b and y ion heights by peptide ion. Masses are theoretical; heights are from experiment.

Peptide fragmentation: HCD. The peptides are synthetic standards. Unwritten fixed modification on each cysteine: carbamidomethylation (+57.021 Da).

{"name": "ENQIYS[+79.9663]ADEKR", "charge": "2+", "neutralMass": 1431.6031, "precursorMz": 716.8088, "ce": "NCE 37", "peaks": [[175.119, 999, "y1"], [244.093, 470, "b2"], [303.214, 789, "y2"], [372.151, 719, "b3"], [432.257, 879, "y3"], [547.283, 290, "y4"], [618.321, 300, "y5"], [785.319, 110, "y6"]]}

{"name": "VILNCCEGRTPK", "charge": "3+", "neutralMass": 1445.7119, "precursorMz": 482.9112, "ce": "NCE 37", "peaks": [[147.113, 390, "y1"], [213.160, 539, "b2"], [244.166, 709, "y2"], [345.213, 180, "y3"], [424.208, 130, "y7(2+)"], [501.314, 40, "y4"], [504.223, 829, "y8(2+)"], [558.336, 729, "y5"], [561.245, 999, "y9(2+)"], [617.787, 959, "y10(2+)"], [674.329, 160, "y11(2+)"], [687.378, 609, "y6"], [847.409, 989, "y7"], [1007.440, 779, "y8"], [1121.483, 390, "y9"]]}

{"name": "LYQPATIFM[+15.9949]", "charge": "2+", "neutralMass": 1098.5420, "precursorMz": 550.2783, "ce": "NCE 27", "peaks": [[166.053, 999, "y1"], [277.155, 250, "b2"], [313.122, 859, "y2"], [405.213, 210, "b3"], [426.206, 100, "y3"], [527.253, 60, "y4"], [674.351, 110, "b6"], [695.343, 450, "y6"], [787.435, 100, "b7"], [934.503, 60, "b8"]]}

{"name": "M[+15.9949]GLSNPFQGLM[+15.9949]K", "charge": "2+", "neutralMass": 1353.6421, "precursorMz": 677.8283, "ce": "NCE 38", "peaks": [[147.113, 190, "y1"], [205.064, 999, "b2"], [294.148, 360, "y2"], [318.148, 809, "b3"], [405.180, 90, "b4"], [407.232, 60, "y3"], [418.720, 70, "y7(2+)"], [464.254, 390, "y4"], [519.223, 40, "b5"], [592.312, 110, "y5"], [616.276, 20, "b6"], [739.381, 100, "y6"], [836.433, 410, "y7"], [950.476, 50, "y8"], [1037.508, 80, "y9"], [1150.593, 20, "y10"], [1207.614, 20, "y11"]]}

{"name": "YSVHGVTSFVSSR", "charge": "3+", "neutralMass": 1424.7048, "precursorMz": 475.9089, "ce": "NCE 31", "peaks": [[175.119, 130, "y1"], [224.629, 30, "y4(2+)"], [251.103, 30, "b2"], [262.151, 90, "y2"], [298.164, 20, "y5(2+)"], [349.183, 999, "y3"], [448.251, 819, "y4"], [487.230, 70, "b4"], [538.778, 70, "y10(2+)"], [539.272, 50, "b10(2+)"], [544.251, 90, "b5"], [595.320, 260, "y5"], [626.304, 10, "b12(2+)"], [631.828, 20, "y12(2+)"], [643.320, 130, "b6"], [682.352, 170, "y6"], [744.367, 50, "b7"], [783.400, 70, "y7"], [831.400, 80, "b8"], [939.489, 60, "y9"], [978.468, 40, "b9"]]}

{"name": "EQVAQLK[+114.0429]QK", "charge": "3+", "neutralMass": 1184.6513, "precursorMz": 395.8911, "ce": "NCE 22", "peaks": [[147.113, 110, "y1"], [258.108, 130, "b2"], [259.158, 90, "y3(2+)"], [275.171, 330, "y2"], [315.700, 200, "y4(2+)"], [357.177, 80, "b3"], [379.730, 240, "y5(2+)"], [415.248, 999, "y6(2+)"], [428.214, 90, "b4"], [464.782, 649, "y7(2+)"], [517.309, 639, "y3"], [528.812, 10, "y8(2+)"], [556.273, 120, "b5"], [630.393, 539, "y4"], [669.357, 40, "b6"], [758.452, 100, "y5"], [829.489, 60, "y6"]]}

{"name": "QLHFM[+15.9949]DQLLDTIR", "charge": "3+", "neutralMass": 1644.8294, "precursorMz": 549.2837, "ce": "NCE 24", "peaks": [[175.119, 30, "y1"], [242.150, 10, "b2"], [288.203, 30, "y2"], [309.184, 100, "y5(2+)"], [337.160, 20, "b5(2+)"], [365.727, 30, "y6(2+)"], [379.209, 20, "b3"], [389.251, 190, "y3"], [394.673, 120, "b6(2+)"], [458.703, 370, "b7(2+)"], [504.278, 869, "y4"], [515.245, 160, "b8(2+)"], [526.277, 20, "b4"], [571.787, 20, "b9(2+)"], [617.362, 999, "y5"], [673.313, 30, "b5"], [702.851, 20, "y11(2+)"], [730.446, 290, "y6"], [788.340, 70, "b6"], [858.504, 20, "y7"], [916.398, 230, "b7"], [973.531, 20, "y8"], [1029.482, 110, "b8"]]}

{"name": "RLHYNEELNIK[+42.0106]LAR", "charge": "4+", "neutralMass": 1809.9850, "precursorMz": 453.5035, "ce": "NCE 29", "peaks": [[175.119, 210, "y1"], [180.124, 20, "y3(2+)"], [246.156, 260, "y2"], [265.176, 80, "y4(2+)"], [270.192, 40, "b2"], [321.719, 110, "y5(2+)"], [342.682, 120, "b5(2+)"], [359.240, 979, "y3"], [407.204, 270, "b6(2+)"], [407.251, 140, "b3"], [471.725, 999, "b7(2+)"], [528.267, 390, "b8(2+)"], [529.346, 699, "y4"], [570.315, 100, "b4"], [585.289, 500, "b9(2+)"], [641.831, 180, "b10(2+)"], [642.430, 110, "y5"], [684.358, 70, "b5"], [756.473, 20, "y6"], [813.400, 60, "b6"], [942.443, 230, "b7"], [1055.527, 90, "b8"], [1169.570, 90, "b9"], [1282.654, 20, "b10"]]}

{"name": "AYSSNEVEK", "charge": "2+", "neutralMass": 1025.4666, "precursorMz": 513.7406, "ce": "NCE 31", "peaks": [[147.113, 80, "y1"], [235.108, 240, "b2"], [276.155, 150, "y2"], [322.140, 40, "b3"], [375.224, 130, "y3"], [478.222, 20, "y8(2+)"], [504.266, 60, "y4"], [618.309, 80, "y5"], [705.341, 170, "y6"], [792.373, 999, "y7"], [955.437, 40, "y8"]]}

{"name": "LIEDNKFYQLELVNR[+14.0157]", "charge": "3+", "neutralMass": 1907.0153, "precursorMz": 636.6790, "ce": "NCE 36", "peaks": [[189.135, 210, "y1"], [227.175, 330, "b2"], [258.169, 10, "y4(2+)"], [303.178, 180, "y2"], [356.218, 70, "b3"], [402.246, 330, "y3"], [515.330, 569, "y4"], [585.288, 20, "b5"], [644.373, 729, "y5"], [662.375, 120, "y10(2+)"], [713.383, 30, "b6"], [719.396, 100, "y11(2+)"], [757.457, 719, "y6"], [776.910, 40, "y12(2+)"], [841.431, 130, "y13(2+)"], [860.451, 70, "b7"], [885.515, 480, "y7"], [897.973, 30, "y14(2+)"], [1023.515, 50, "b8"], [1048.579, 999, "y8"], [1151.573, 30, "b9"], [1195.647, 729, "y9"], [1323.742, 30, "y10"]]}

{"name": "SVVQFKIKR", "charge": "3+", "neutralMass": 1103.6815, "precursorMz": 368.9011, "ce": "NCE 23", "peaks": [[175.119, 10, "y1"], [187.108, 80, "b2"], [346.234, 20, "y5(2+)"], [410.264, 60, "y6(2+)"], [416.298, 10, "y3"], [459.798, 999, "y7(2+)"], [509.332, 60, "y8(2+)"], [544.393, 20, "y4"], [691.461, 70, "y5"]]}

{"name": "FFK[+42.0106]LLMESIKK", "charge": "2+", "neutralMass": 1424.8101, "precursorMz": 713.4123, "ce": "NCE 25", "peaks": [[147.113, 190, "y1"], [275.208, 150, "y2"], [295.144, 160, "b2"], [465.250, 989, "b3"], [475.324, 220, "y4"], [566.344, 849, "y9(2+)"], [578.334, 310, "b4"], [604.366, 210, "y5"], [639.878, 559, "y10(2+)"], [691.418, 230, "b5"], [735.407, 490, "y6"], [822.458, 100, "b6"], [848.491, 839, "y7"], [951.501, 70, "b7"], [961.575, 999, "y8"], [1131.681, 679, "y9"]]}

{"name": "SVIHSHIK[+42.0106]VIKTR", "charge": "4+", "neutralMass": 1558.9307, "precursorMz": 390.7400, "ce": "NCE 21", "peaks": [[187.108, 80, "b2"], [276.167, 10, "y2"], [375.236, 20, "y9(3+)"], [386.233, 50, "b10(3+)"], [393.763, 20, "y6(2+)"], [404.262, 20, "y3"], [420.923, 230, "y10(3+)"], [450.305, 40, "y7(2+)"], [458.617, 999, "y11(3+)"], [472.769, 10, "b8(2+)"], [491.640, 60, "y12(3+)"], [517.346, 20, "y4"], [518.835, 20, "y8(2+)"], [522.303, 10, "b9(2+)"], [562.351, 170, "y9(2+)"], [616.414, 20, "y5"], [630.880, 40, "y10(2+)"]]}

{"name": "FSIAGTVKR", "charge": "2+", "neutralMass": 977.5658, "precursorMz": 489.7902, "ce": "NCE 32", "peaks": [[175.119, 200, "y1"], [235.108, 200, "b2"], [280.679, 30, "y5(2+)"], [303.214, 20, "y2"], [316.198, 110, "y6(2+)"], [348.192, 30, "b3"], [372.740, 140, "y7(2+)"], [402.282, 30, "y3"], [416.256, 120, "y8(2+)"], [419.229, 20, "b4"], [503.330, 50, "y4"], [560.352, 549, "y5"], [631.389, 999, "y6"], [744.473, 330, "y7"], [831.505, 220, "y8"]]}